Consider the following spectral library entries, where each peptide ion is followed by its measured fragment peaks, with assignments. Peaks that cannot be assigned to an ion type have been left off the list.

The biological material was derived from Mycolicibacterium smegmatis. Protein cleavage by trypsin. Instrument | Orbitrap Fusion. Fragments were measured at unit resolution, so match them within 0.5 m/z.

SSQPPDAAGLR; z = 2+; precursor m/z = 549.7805
    mz = 147.09 h = 11 id = a2+
    mz = 157.02 h = 10 id = b2-H2O+
    mz = 175.07 h = 16 id = b2+ or y1+
    mz = 285.05 h = 8 id = b3-H2O+
    mz = 345.28 h = 7 id = y3+
    mz = 350.32 h = 30 id = y7++
    mz = 398.67 h = 69 id = y8++
    mz = 416.22 h = 7 id = y4+
    mz = 453.91 h = 15 id = y9-H2O++
    mz = 487.36 h = 27 id = y5+
    mz = 488.39 h = 4 id = y5+ isotope
    mz = 602.37 h = 11 id = y6+
    mz = 699.41 h = 57 id = y7+
    mz = 700.37 h = 10 id = y7+ isotope
    mz = 778.39 h = 6 id = y8-H2O+
    mz = 796.46 h = 100 id = y8+
    mz = 797.48 h = 25 id = y8+ isotope
Match confidence: high

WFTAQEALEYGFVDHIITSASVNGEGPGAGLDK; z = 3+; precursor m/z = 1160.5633
    mz = 129.13 h = 25 id = y1-H2O+
    mz = 130.12 h = 34 id = y1-NH3+
    mz = 136.10 h = 22 id = immonium Y
    mz = 147.13 h = 22 id = y1+
    mz = 159.08 h = 87 id = immonium W
    mz = 244.12 h = 29 id = y2-H2O+
    mz = 262.17 h = 41 id = y2+
    mz = 306.21 h = 100 id = a2+
    mz = 329.20 h = 23 id = y7++
    mz = 334.24 h = 62 id = b2+
    mz = 375.24 h = 23 id = y3+
    mz = 417.26 h = 32 id = b3-H2O+
    mz = 432.30 h = 39 id = y4+
    mz = 435.23 h = 44 id = b3+
    mz = 488.20 h = 18 id = b4-H2O+
    mz = 503.28 h = 35 id = y5+
    mz = 634.32 h = 21 id = b5+
    mz = 657.38 h = 35 id = y7+
    mz = 714.42 h = 62 id = y8+
    mz = 715.41 h = 26 id = y8+ isotope
    mz = 843.55 h = 22 id = y18++ or y9+
    mz = 900.47 h = 28 id = y10+
    mz = 1014.50 h = 29 id = y11+
    mz = 1121.24 h = 21 id = y23++
    mz = 1200.49 h = 27 id = y13+
    mz = 1202.69 h = 23 id = y24++
    mz = 1267.30 h = 23 id = y25++
    mz = 1323.92 h = 20 id = y26++
Match confidence: high

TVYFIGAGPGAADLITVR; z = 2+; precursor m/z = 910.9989
    mz = 120.25 h = 18 id = immonium F
    mz = 136.19 h = 100 id = immonium Y
    mz = 173.18 h = 37 id = a2+
    mz = 175.22 h = 47 id = y1+
    mz = 183.18 h = 20 id = b2-H2O+
    mz = 201.17 h = 68 id = b2+
    mz = 364.21 h = 43 id = b3+
    mz = 375.28 h = 15 id = y3+
    mz = 511.33 h = 18 id = b4+
    mz = 601.45 h = 34 id = y5+
    mz = 787.50 h = 16 id = y7+
    mz = 915.54 h = 35 id = y9+
    mz = 916.55 h = 17 id = y9+ isotope
    mz = 1012.66 h = 54 id = y10+
    mz = 1013.66 h = 18 id = y10+ isotope
    mz = 1069.67 h = 67 id = y11+
    mz = 1070.61 h = 28 id = y11+ isotope
    mz = 1140.62 h = 25 id = y12+
    mz = 1197.73 h = 94 id = y13+
    mz = 1198.73 h = 32 id = y13+ isotope
    mz = 1310.77 h = 25 id = y14+
Match confidence: high